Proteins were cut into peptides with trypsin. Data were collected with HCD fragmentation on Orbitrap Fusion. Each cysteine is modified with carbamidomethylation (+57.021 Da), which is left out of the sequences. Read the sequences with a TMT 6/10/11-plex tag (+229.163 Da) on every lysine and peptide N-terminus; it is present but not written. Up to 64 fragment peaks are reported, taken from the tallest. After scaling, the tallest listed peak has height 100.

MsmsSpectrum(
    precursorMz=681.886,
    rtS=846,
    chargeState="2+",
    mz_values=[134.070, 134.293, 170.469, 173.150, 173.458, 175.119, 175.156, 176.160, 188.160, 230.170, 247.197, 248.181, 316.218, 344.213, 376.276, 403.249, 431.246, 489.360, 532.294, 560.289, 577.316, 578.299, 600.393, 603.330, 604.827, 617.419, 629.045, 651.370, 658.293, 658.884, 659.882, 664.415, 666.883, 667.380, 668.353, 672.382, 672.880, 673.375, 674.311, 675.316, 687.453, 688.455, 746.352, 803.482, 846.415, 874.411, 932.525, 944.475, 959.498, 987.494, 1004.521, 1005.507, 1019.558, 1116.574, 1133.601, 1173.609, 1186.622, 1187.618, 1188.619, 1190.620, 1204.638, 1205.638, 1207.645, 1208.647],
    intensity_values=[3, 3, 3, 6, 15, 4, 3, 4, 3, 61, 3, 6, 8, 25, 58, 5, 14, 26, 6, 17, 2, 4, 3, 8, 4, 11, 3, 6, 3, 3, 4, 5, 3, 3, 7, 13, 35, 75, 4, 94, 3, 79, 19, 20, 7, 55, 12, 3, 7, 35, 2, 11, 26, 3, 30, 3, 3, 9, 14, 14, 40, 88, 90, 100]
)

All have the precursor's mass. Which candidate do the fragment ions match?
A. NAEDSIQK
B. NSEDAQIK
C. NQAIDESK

NSEDAQIK, choice B.

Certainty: near certain
Annotated peaks: [(230.170, "cleaved tag"), (316.218, "a1+"), (344.213, "b1+"), (376.276, "y1+"), (403.249, "a2+"), (431.246, "b2+"), (489.360, "y2+"), (532.294, "a3+"), (560.289, "b3+"), (600.393, "y3-NH3+"), (617.419, "y3+"), (658.293, "b4-NH3+"), (672.880, "precursor-H2O++"), (673.375, "precursor-NH3++"), (675.316, "b4+"), (688.455, "y4+"), (746.352, "b5+"), (803.482, "y5+"), (846.415, "a6+"), (874.411, "b6+"), (932.525, "y6+"), (959.498, "a7+"), (987.494, "b7+"), (1019.558, "y7+")]